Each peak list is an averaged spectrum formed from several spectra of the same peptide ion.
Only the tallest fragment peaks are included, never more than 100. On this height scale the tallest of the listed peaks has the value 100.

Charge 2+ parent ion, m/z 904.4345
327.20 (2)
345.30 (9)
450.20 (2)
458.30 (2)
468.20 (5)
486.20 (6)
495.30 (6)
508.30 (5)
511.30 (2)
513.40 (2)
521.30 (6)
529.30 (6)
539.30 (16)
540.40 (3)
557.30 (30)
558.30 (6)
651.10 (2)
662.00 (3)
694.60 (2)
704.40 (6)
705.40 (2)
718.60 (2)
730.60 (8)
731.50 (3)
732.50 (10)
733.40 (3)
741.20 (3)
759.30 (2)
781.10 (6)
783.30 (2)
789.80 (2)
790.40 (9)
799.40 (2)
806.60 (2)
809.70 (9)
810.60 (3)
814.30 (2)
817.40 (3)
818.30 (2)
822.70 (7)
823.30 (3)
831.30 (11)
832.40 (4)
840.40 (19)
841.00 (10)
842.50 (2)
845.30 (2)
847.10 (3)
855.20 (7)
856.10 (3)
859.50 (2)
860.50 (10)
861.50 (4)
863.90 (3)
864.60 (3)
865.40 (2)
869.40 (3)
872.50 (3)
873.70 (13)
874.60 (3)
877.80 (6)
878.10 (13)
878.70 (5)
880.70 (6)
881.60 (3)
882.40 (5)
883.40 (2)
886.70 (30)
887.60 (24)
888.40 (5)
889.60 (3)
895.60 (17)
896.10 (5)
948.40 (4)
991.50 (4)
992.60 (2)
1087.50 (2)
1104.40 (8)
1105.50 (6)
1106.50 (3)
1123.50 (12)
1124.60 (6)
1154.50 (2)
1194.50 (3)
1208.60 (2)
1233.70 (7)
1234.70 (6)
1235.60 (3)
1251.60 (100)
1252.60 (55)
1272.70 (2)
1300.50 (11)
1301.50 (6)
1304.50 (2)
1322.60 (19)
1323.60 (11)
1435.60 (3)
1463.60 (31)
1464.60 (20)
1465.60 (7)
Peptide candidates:
  SCGTHAPYMRPVYPTK, probability 99%
PTMs: none | Chemical formula: C80H122N22O22S2 | Order not shown by the fragments: S1-C2, G3-H5, P11-V12, P14-T15
Ion assignments: 327.20 is y3-H2O; 345.30 is y3; 468.20 is b5-H2O; 486.20 is b5; 508.30 is y4; 539.30 is b6-H2O; 540.40 is b6-H2O iso1; 557.30 is b6; 558.30 is b6 iso1; 704.40 is y6; 705.40 is y6 iso1; 732.50 is b13 2+; 809.70 is y14 2+; 817.40 is b8; 818.30 is b8 iso1; 831.30 is b15 2+; 842.50 is y7-H2O; 860.50 is y7; 861.50 is y7 iso1; 895.60 is precursor-H2O 2+; 948.40 is b9; 991.50 is y8; 992.60 is y8 iso1; 1104.40 is b10; 1105.50 is b10 iso1; 1154.50 is y9; 1251.60 is y10; 1252.60 is y10 iso1; 1300.50 is b12; 1301.50 is b12 iso1; 1322.60 is y11; 1323.60 is y11 iso1; 1435.60 is a13; 1463.60 is b13; 1464.60 is b13 iso1

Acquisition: Species sampled: Rattus norvegicus. These are CID spectra. Fragments were measured at unit resolution, so match them within 0.5 m/z.